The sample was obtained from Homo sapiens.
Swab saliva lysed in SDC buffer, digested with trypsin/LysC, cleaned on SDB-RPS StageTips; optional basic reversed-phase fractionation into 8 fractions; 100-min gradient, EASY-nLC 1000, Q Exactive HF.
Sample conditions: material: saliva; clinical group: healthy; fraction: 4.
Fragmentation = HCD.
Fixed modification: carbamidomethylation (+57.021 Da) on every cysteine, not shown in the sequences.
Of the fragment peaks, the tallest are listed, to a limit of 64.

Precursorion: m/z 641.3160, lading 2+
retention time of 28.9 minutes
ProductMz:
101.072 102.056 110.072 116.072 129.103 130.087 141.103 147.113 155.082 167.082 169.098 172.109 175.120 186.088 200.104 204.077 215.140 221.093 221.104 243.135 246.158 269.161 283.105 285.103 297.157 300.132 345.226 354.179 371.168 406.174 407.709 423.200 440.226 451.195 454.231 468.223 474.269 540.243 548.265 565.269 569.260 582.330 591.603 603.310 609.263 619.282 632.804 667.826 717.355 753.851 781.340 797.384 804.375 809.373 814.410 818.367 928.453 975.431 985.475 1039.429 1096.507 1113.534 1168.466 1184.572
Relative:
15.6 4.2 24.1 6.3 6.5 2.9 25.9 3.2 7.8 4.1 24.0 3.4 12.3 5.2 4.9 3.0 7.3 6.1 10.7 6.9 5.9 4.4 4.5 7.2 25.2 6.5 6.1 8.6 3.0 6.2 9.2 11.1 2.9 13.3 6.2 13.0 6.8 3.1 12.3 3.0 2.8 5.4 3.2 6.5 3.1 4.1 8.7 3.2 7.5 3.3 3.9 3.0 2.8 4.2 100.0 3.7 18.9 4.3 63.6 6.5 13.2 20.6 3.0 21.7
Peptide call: PAQGNPNEEVAR (very strong, 99%)
PTMs: none; Share of listed intensity explained: 73%; Cleavages seen: 11 of 11; Species: Homo sapiens
Fragment annotation: imm. Q = 101.072, imm. E = 102.056, a2 = 141.103, b2 = 169.098, int AQ-CO = 172.109, y1 = 175.120, int QG = 186.088, int AQ = 200.104, y2 = 246.158, a3 = 269.161, b3 = 297.157, int QGN = 300.132, y3 = 345.226, b4 = 354.179, int AQGN = 371.168, y7++ = 407.709, a5 = 440.226, b5-NH3 = 451.195, b5 = 468.223, y4 = 474.269, y10-H2O++ = 548.265, int PNEEV = 569.260, y5 = 603.310, p-NH3++ = 632.804, y6 = 717.355, y7-NH3 = 797.384, y7 = 814.410, y8 = 928.453, y9 = 985.475, y10-NH3 = 1096.507, y10 = 1113.534, y11 = 1184.572